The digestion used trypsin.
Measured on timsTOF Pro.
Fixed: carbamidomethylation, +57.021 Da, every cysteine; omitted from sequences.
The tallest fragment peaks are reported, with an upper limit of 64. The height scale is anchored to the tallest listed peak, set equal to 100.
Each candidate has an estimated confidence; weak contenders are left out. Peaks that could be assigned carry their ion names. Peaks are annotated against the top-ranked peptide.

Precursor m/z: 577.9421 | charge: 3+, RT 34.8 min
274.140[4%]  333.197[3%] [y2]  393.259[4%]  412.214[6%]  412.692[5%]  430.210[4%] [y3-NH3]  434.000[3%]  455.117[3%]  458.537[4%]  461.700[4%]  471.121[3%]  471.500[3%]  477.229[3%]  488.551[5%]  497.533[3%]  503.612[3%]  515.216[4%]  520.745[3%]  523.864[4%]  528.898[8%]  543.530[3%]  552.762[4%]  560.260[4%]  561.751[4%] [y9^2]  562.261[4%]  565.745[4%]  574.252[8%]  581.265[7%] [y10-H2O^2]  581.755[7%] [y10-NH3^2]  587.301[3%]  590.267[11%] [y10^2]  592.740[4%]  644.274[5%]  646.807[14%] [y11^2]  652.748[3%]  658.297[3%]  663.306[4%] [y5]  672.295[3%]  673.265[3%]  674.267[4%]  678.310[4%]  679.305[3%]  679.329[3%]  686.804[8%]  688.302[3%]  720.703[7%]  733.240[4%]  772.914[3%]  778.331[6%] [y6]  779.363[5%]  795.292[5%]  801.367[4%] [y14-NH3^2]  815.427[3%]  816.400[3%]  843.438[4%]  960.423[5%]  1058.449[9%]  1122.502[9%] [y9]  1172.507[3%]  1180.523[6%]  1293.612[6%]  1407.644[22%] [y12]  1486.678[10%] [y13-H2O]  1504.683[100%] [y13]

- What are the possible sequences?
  {"LNPDIGTDKDSENWK": 0.99}

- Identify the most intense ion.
  m/z 1504.683, ion y13, the last 13 residues (PDIGTDKDSENWK), charge 1+.

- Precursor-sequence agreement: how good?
  Calculated m/z: 577.9443; error: -3.8 ppm.

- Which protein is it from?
  L-lactate dehydrogenase (LOC113063418, A0A6P6LYI0, Carassius auratus), residues 215 to 229 (shared; other genes: 16).

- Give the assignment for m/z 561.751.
  At m/z 561.751 the ion is y9^2, which denotes the last 9 residues (TDKDSENWK), charge 2+.